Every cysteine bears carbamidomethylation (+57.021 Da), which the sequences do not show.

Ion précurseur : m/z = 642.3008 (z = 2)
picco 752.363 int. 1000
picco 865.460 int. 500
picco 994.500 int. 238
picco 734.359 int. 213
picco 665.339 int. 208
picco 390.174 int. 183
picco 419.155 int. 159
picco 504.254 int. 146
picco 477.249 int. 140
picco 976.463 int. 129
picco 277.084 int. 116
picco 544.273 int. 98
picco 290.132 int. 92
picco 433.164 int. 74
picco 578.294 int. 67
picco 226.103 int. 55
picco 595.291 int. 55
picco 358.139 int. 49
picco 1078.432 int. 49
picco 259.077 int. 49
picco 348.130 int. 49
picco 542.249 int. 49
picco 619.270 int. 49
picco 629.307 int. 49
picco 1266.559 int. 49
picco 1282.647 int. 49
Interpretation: AAM(ox)EISSTSSQR
P(correct): 90%
Close rivals: none close
Molecular formula: C49H86N16O22S | Monoisotopic mass: 1282.5823 Da | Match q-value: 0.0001 | Observed mass: 1282.587 Da
Peak labels:
int M(ox)EI 390.174
b4 419.155
y4 477.249
y5 578.294
b6 619.270
y6 665.339
y7-H2O 734.359
y7 752.363
y8 865.460
y9-H2O 976.463
y9 994.500

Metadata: The material is from Xenopus laevis. The study asks which chromatin-bound and nuclear proteins interact with Polo-like kinase 1 during unperturbed DNA replication in Xenopus egg extracts. Sperm nuclei replicated in extract for 15 or 60 minutes were cross-linked, their chromatin was sheared, and it was immunoprecipitated with anti-Plk1 or pre-immune control serum before shotgun proteomics. Conditions of this sample: material: chromatin immunoprecipitate from sperm nuclei replicated in egg extract; extract: formaldehyde cross-linked chromatin immunoprecipitation, in-gel tryptic digest. Protease for the digest: trypsin. The instrument used was TripleTOF 4600.